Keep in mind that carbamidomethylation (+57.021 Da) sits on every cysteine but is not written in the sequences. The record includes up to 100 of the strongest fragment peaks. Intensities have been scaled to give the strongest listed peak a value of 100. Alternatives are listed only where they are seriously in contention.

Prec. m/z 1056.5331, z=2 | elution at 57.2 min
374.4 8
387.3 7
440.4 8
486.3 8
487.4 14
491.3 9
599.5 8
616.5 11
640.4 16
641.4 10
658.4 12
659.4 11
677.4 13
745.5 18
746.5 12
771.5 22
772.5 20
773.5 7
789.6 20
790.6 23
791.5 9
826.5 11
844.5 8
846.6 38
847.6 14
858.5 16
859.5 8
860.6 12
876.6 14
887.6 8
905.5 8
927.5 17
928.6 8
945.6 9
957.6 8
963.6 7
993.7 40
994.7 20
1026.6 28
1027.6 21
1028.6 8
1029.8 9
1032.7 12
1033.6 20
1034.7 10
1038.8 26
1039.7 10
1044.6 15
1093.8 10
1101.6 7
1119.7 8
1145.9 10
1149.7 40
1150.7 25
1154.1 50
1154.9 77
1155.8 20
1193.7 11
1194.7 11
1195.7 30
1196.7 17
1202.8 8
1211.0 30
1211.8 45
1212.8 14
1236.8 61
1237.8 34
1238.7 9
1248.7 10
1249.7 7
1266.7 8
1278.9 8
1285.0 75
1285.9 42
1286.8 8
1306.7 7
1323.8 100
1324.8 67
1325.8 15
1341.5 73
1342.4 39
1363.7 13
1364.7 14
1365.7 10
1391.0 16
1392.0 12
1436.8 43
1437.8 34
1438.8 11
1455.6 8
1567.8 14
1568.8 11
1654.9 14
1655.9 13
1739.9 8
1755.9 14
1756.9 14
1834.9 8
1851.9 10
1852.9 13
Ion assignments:
m/z 374.4: y_3
m/z 440.4: b_4-H2O
m/z 487.4: y_4
m/z 599.5: y_5-NH3
m/z 616.5: y_5
m/z 658.4: b_6-H2O
m/z 745.5: y_6
m/z 771.5: b_7-H2O
m/z 789.6: b_7
m/z 846.6: y_7
m/z 847.6: y_7 iso1
m/z 858.5: b_8-H2O
m/z 876.6: b_8
m/z 945.6: b_9-H2O
m/z 963.6: b_9
m/z 993.7: y_8
m/z 994.7: y_8 iso1
m/z 1032.7: y_9-H2O
m/z 1033.6: y_9-NH3
m/z 1034.7: y_9-NH3 iso1
m/z 1044.6: b_10-H2O
m/z 1101.6: b_11-H2O
m/z 1119.7: b_11
m/z 1149.7: y_10
m/z 1150.7: y_10 iso1
m/z 1236.8: y_11
m/z 1237.8: y_11 iso1
m/z 1248.7: b_12-H2O
m/z 1266.7: b_12
m/z 1306.7: y_12-NH3
m/z 1323.8: y_12
m/z 1324.8: y_12 iso1
m/z 1436.8: y_13
m/z 1437.8: y_13 iso1
m/z 1567.8: y_14
m/z 1568.8: y_14 iso1
m/z 1654.9: y_15
m/z 1655.9: y_15 iso1
m/z 1755.9: y_16
m/z 1756.9: y_16 iso1
m/z 1834.9: b_17-NH3
m/z 1851.9: b_17
m/z 1852.9: b_17 iso1
Proposed peptides:
  EQVTSMLSSVGFTEELLNK | 99%
Elemental formula: C91H150N22O33S
Precursor mass error: +2.8 ppm
Matched intensity: 46%
Bond coverage: 14 of 18
Species: Chlamydomonas reinhardtii
Observed mass: 2111.052 Da

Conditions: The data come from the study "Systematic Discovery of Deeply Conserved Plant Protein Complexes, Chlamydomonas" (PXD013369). Derived from Chlamydomonas reinhardtii. Experimental condition: run type: fraction series; material: whole cells; fraction: 50. The sample was digested using trypsin. Which fragmentation method? CID. Expect fragment mass errors of up to 0.5 m/z.